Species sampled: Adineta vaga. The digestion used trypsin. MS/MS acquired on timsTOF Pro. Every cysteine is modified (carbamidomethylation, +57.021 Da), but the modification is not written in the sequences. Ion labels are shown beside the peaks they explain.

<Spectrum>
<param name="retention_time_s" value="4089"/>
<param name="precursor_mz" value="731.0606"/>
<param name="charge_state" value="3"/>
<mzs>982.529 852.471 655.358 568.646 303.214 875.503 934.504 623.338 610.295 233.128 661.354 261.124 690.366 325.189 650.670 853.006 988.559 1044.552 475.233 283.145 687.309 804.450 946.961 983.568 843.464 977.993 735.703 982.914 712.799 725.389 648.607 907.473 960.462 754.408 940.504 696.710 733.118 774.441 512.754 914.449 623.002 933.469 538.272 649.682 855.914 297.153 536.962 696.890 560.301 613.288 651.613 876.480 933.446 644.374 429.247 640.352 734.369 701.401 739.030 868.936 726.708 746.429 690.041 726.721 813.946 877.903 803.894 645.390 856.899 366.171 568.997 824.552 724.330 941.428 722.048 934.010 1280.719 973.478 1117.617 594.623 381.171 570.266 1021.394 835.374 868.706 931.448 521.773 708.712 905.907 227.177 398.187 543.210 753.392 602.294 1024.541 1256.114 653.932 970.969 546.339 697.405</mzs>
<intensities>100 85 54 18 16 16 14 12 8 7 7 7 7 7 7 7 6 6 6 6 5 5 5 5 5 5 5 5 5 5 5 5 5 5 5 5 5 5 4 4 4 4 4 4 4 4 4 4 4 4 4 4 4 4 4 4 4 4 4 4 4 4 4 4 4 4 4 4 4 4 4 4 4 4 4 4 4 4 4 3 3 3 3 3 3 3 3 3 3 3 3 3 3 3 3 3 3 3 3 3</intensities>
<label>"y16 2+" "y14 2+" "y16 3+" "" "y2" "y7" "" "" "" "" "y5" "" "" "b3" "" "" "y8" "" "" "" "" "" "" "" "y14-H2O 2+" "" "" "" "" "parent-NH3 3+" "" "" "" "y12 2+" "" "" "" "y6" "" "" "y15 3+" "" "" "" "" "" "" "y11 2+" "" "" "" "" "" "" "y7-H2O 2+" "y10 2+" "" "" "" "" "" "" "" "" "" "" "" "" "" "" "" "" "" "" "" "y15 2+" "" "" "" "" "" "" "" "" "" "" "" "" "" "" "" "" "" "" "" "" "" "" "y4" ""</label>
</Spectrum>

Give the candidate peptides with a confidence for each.
NLPYPVDIYQLTIDKDKR (almost certain)